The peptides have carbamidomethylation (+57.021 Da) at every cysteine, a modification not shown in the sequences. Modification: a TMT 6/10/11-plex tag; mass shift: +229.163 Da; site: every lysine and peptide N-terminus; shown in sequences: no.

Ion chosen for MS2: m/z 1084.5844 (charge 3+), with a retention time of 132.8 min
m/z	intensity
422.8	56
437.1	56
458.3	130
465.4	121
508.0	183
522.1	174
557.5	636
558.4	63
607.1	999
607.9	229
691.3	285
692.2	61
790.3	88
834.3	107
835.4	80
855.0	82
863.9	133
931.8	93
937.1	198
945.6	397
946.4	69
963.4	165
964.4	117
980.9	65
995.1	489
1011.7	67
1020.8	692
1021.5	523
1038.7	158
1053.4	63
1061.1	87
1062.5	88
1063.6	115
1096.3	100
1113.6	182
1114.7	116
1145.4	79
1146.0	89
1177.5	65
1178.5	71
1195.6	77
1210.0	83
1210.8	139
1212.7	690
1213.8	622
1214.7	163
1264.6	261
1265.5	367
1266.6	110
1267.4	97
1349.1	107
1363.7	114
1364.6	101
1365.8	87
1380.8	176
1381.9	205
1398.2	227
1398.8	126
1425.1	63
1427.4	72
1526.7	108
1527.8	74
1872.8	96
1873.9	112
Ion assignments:
b_4^2+: 437.1
y_4: 458.3
b_5^2+: 465.4
b_6^2+: 522.1
b_7^2+: 557.5
b_8^2+: 607.1
y_7: 834.3
b_13-17^2+ or b_13-18^2+: 855.0
b_13^2+: 863.9
y_8: 963.4
y_8 iso1: 964.4
y_18-18^2+: 1011.7
y_18^2+: 1020.8
y_19-18^2+: 1061.1
y_9: 1062.5
b_7: 1113.6
b_7 iso1: 1114.7
b_18^2+: 1145.4
y_10: 1177.5
b_19^2+: 1210.0
b_8: 1212.7
b_8 iso1: 1213.8
y_11: 1264.6
y_12 or b_10-17: 1363.7
b_10: 1380.8
b_22^2+: 1398.2
y_13: 1526.7
y_13 iso1: 1527.8
Candidate: KDGLGLAVPAPTFYVSDVENYVGPER
Posterior probability: 0.99
Mass error: +1.0 ppm; Share of listed intensity explained: 54%; Bond coverage: 13 of 25; From protein: Lysine-specific demethylase PHF2 (PHF2, O75151); Measured neutral mass: 3250.731 Da

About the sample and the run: The sample was obtained from Homo sapiens. Cleavage enzyme: trypsin. The spectra come from Orbitrap Fusion Lumos, and fragmentation was by CID. The fragment scans are low resolution (about ±0.5 m/z).